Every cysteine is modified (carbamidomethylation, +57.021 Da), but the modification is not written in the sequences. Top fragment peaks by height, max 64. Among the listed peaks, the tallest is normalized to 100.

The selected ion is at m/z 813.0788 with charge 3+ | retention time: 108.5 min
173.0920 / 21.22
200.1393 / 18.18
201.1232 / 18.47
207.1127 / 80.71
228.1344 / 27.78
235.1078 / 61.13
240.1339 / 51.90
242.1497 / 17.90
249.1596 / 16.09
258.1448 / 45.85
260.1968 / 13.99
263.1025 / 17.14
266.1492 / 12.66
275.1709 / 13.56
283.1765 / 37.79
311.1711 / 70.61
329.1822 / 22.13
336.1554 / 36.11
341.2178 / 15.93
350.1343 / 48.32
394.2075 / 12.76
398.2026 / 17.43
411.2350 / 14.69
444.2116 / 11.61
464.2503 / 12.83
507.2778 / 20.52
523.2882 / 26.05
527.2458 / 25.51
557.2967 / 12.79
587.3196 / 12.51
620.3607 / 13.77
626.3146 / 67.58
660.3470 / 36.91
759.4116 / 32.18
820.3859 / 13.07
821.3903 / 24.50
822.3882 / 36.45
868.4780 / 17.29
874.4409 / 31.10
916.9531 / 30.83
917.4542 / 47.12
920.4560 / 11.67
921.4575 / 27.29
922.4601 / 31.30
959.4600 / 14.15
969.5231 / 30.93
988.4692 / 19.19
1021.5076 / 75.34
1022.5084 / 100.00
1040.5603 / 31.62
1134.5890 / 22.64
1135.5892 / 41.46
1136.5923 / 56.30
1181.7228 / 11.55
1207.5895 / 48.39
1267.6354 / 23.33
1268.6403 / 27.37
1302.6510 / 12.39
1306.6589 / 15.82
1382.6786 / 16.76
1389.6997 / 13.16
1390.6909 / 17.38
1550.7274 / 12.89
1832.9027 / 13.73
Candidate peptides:
1. GVTAYLPGKDEVWFDVHTFQK (confident)
PTMs: none
Formula: C115H165N27O32
Matched intensity: 42%
Bonds covered: 12 of 20
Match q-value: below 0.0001
From protein: Neutral alpha-glucosidase AB (ganabb, A0A8P4GE01)
Position in protein: 778-798
Order taken from the database: G1-T3, Y5-L6, P7-G8, D10-E11, D15-V16, T18-F19, Q20-K21
Assignments:
275.1709: y(2)
523.2882: y(4)
660.3470: y(5)
874.4409: y(7)
1021.5076: y(8)
1207.5895: y(9)
1306.6589: y(10)
1550.7274: y(12)
1832.9027: y(15)
916.9531: y(15)^2+
258.1448: b(3)
329.1822: b(4)
759.4116: b(8)
240.1339: b(3)-18
311.1711: b(4)-18
587.3196: b(6)-18
283.1765: internal PGK
336.1554: internal TAY
398.2026: internal PGKD
527.2458: internal PGKDE
626.3146: internal PGKDEV
917.4542: y(15)^2+ 13C

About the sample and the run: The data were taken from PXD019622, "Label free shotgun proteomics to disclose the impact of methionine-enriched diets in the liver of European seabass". Organism(s): Dicentrarchus labrax. Recorded for this sample: material: liver; time: 85 days of feeding. The peptides come from proteins digested with trypsin. The experiment used Q Exactive as its mass spectrometer.